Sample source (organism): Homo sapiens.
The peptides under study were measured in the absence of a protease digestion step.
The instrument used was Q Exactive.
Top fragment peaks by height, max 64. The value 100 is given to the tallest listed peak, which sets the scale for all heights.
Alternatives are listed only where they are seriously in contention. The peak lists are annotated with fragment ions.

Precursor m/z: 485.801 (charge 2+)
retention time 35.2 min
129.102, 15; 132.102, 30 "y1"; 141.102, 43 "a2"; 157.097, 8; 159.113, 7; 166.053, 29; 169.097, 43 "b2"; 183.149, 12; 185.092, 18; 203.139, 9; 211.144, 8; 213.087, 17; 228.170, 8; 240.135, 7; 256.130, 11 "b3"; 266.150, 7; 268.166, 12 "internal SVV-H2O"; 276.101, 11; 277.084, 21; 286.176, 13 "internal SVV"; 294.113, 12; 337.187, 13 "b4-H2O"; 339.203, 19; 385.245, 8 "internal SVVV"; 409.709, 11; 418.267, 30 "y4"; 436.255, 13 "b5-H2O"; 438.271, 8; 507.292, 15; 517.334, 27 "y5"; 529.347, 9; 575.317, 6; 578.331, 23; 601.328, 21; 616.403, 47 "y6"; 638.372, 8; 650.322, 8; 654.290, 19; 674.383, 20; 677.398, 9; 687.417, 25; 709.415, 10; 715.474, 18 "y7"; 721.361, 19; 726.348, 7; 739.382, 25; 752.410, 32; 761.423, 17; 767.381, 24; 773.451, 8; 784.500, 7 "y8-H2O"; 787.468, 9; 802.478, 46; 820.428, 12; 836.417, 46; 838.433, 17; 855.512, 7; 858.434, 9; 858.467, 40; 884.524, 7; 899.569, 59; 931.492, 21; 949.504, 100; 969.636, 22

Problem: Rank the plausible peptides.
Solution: APSVVVKGTL (confidence 0.99)

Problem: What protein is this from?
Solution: Lipopolysaccharide-responsive and beige-like anchor protein (LRBA, P50851), residues 2088 to 2097.